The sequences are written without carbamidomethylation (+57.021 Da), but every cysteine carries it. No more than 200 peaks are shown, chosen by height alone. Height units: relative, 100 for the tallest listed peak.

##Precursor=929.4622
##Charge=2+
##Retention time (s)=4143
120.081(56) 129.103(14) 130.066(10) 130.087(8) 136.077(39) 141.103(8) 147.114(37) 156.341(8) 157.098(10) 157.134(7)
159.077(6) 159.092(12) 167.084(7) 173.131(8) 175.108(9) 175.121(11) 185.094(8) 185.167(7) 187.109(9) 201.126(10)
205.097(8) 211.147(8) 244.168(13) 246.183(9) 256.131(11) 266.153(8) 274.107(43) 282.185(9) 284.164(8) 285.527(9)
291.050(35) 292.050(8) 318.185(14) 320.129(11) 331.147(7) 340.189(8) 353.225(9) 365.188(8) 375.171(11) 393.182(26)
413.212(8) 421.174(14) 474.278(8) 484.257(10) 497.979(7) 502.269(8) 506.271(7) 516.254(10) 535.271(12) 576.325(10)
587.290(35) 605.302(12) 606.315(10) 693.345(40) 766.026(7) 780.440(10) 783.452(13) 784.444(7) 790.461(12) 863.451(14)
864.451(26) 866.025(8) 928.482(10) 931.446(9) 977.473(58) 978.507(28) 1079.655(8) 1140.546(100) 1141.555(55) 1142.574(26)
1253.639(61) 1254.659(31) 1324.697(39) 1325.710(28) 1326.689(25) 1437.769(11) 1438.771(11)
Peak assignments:
y1	175.121
y4	535.271
y5	606.315
y6	693.345
y8	863.451
y10	1140.546
y11	1253.639
y12	1324.697
y13	1437.769
b3	274.107
b4	421.174
b6	605.302
b5-H2O	516.254
b6-H2O	587.290
b9-H2O	977.473
a4	393.182
int SA	159.077
int LS-CO	173.131
int LS	201.126
int GF	205.097
int GFL	318.185
int DGF	320.129
Imm-F	120.081
Imm-Y	136.077
y10 M+1	1141.555
y12 M+1	1325.710
y13 M+1	1438.771
Candidate: TDGFLALYNGLSASLCR
Certainty: 99%
Modified residues: only the fixed ones; Molecular formula: C81H128N22O26S; Monoisotopic mass: 1856.9091 Da; Cleavages seen: 10 of 16; Protein match: Mitochondrial dicarboxylate carrier (Slc25a10, Q9QZD8); Order not shown by the fragments: T1-G3, Y8-N9, G10-L11, S14-C16

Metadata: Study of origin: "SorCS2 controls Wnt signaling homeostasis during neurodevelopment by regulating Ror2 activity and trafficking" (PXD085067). The sample was obtained from Mus musculus. The study asks which proteins interact with the noncanonical Wnt receptor Ror2, and how this changes after Wnt5a stimulation, to find regulators of Wnt signaling homeostasis in neurodevelopment. Ror2 was immunoprecipitated from mouse material treated with vehicle or Wnt5a for 2 h, with IgG immunoprecipitation as control. Each gel lane was split into two MS runs. The sample: extract: Ror2 immunoprecipitation; treatment: vehicle; method: nanoLC-MS/MS, Q Exactive, data-dependent HCD. Protein cleavage by trypsin.